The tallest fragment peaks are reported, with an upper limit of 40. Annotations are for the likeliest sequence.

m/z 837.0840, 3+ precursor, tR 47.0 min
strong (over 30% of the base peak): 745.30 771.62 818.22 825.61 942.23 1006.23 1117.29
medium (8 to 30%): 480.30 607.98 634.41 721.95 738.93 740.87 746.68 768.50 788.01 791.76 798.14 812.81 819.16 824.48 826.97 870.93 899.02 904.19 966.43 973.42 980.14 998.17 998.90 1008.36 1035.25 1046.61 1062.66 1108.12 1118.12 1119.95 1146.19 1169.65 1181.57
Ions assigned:
y9	966.43
y21++	1117.29
y21+++	745.30
b14++	771.62
b21++	1146.19
b22++	1181.57
What it could be:
#1 DC[+57.0215]PLNTEAASNKLQSSNIFTVAK selected as M+1 [weak, 45%]
#2 DC[+57.0215]PLN[+0.9840]TEAASNKLQSSNIFTVAK [very weak, 5%]
#3 something else [weak, 50%]
The 1 Da shift has two readings: isotope or deamidation.

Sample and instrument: This sample is of Mus musculus origin. Sample details: run type: fraction series; material: testis; extract: phosphopeptides, SCX-IMAC enrichment; fraction: 9. The proteins were cleaved with trypsin. Fragment spectra were generated by CID and measured on LTQ Orbitrap. Fragment m/z values are accurate only to about 0.5.